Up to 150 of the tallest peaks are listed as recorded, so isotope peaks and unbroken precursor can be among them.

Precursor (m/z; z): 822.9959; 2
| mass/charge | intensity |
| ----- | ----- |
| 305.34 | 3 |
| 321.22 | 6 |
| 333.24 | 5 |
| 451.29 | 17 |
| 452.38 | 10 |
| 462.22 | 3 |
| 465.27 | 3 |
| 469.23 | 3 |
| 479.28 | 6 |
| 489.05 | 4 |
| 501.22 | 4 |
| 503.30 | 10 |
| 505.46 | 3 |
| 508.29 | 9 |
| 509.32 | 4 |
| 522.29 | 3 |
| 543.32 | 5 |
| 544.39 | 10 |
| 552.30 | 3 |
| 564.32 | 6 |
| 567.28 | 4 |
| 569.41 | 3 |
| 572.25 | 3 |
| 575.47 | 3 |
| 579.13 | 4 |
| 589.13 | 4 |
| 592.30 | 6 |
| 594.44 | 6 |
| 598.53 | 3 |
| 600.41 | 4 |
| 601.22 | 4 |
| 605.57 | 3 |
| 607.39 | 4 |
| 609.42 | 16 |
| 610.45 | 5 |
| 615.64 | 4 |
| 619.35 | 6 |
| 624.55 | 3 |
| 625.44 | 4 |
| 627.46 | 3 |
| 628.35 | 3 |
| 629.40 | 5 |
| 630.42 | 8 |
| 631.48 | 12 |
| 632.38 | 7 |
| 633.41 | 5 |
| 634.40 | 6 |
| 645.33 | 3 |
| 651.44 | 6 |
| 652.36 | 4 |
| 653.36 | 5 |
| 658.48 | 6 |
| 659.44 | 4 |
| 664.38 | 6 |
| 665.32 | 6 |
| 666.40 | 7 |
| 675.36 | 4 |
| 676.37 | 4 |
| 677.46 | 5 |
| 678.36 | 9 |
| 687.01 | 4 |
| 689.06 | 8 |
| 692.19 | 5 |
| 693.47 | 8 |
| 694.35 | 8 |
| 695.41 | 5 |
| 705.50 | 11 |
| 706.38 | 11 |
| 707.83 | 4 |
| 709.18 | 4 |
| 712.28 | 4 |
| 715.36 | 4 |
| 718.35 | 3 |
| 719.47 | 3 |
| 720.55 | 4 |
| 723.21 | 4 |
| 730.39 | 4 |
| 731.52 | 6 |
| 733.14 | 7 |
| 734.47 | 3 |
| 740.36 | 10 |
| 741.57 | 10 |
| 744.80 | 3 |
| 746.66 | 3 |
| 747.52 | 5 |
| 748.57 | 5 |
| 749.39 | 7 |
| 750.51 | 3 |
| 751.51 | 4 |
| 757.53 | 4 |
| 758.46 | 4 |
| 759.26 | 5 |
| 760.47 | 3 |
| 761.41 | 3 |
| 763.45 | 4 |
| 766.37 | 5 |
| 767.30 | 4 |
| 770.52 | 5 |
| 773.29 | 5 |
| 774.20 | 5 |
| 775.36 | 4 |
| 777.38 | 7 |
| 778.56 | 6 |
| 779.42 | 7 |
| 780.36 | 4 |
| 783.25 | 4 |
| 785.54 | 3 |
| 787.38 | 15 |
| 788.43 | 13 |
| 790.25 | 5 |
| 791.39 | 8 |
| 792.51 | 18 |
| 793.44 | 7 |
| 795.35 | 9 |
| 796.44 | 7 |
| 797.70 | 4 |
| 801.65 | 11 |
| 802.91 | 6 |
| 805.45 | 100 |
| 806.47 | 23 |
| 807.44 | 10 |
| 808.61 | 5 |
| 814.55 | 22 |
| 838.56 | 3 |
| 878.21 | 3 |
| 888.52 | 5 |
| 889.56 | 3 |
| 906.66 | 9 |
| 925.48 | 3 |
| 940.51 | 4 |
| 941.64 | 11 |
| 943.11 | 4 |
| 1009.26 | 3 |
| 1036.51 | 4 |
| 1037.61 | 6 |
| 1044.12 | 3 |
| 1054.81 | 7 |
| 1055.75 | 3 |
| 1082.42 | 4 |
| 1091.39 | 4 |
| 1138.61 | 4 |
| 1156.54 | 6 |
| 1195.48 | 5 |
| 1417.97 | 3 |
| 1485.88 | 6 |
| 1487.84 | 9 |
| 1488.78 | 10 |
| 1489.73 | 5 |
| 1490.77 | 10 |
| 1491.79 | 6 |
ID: (tmtpro)-SSLLSLMTGK(tmtpro)
ID confidence: highly likely, 90%
Modifications: a TMTpro tag on the N-terminus and a TMTpro tag on K10
Monoisotopic mass: 1643.9777 Da
Error: -0.3 ppm
Intensity explained: 12%
Cleavages seen: 6 of 9
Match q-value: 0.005
Species: Homo sapiens
Labelled peaks: 451.29 y1 or a2, 479.28 b2, 508.29 y2, 509.32 y2 M+1, 564.32 a3, 609.42 y3, 610.45 y3 M+1, 677.46 a4, 705.50 b4, 740.36 y4, 792.51 b5, 793.44 b5 M+1, 940.51 y6

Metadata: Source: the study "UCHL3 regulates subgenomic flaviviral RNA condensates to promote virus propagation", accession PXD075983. Organism: Homo sapiens. Biotin-labelled proteins captured on streptavidin magnetic beads, eluted by boiling, digested, TMT labelled, peptides fractionated; LC-MS/MS on Q Exactive Orbitrap. The protein sample was treated with trypsin for digestion. Spectra were recorded on Q Exactive HF using CID fragmentation. Fragment tolerance: 0.5 m/z.